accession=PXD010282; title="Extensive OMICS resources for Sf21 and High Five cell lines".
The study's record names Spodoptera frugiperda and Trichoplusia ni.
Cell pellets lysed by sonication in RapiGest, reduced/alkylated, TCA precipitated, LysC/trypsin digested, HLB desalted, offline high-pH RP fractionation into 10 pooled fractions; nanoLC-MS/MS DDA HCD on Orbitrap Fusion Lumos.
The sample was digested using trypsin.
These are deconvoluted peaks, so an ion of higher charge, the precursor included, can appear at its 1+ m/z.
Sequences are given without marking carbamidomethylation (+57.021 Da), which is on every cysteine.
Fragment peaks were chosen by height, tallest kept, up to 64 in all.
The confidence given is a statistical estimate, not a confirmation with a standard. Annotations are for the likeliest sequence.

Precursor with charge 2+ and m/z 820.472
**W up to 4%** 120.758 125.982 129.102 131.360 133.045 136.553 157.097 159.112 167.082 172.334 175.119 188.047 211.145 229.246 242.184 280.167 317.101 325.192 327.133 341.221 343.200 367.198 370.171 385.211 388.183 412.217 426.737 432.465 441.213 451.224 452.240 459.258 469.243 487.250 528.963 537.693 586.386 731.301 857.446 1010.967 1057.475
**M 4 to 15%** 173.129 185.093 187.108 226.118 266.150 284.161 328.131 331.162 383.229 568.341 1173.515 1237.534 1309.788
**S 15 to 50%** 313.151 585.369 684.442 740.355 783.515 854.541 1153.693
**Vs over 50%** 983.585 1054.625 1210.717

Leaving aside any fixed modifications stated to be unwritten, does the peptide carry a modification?
None.

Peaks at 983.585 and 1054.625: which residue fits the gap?
They sit 71.040 apart, and that matches alanine (A) (residue mass 71.037).

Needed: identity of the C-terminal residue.
R, arginine.

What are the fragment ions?
175.12 [y1 +R]; 585.37 [y5]; 684.44 [y6 +V]; 783.52 [y7 +V]; 854.54 [y8 +A]; 983.59 [y9 +E]; 1054.63 [y10 +A]; 1153.69 [y11 +V]; 1210.72 [y12 +G]; 1309.79 [y13 +V]; 187.11 [b2 +VS]; 331.16 [b4 +GS]; 487.25 [b6 +VG]; 857.45 [b10]; 568.34 [y5-NH3]; 226.12 [b3-H2O]; 313.15 [b4-H2O]; 412.22 [b5-H2O]; 469.24 [b6-H2O]; 159.11 [a2]; 459.26 [a6]; 129.10 [internal VG-CO]; 157.10 [internal VG]; 167.08 [internal PS-H2O]; 185.09 [internal PS]; 266.15 [internal VPS-H2O]; 284.16 [internal VPS]; 343.20 [internal SVGV]; 383.23 [internal VVPS]

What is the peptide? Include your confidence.
#1 VSGSVGVAEAVVPSLLR, probability 99%

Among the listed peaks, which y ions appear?
y1, y5, y6, y7, y8, y9, y10, y11, y12 and y13.

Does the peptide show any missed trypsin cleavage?
None were missed.

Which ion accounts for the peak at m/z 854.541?
Peak m/z 854.541 -> y8: the last 8 residues (AVVPSLLR), charge 1+.

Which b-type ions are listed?
b2, b4, b6 and b10.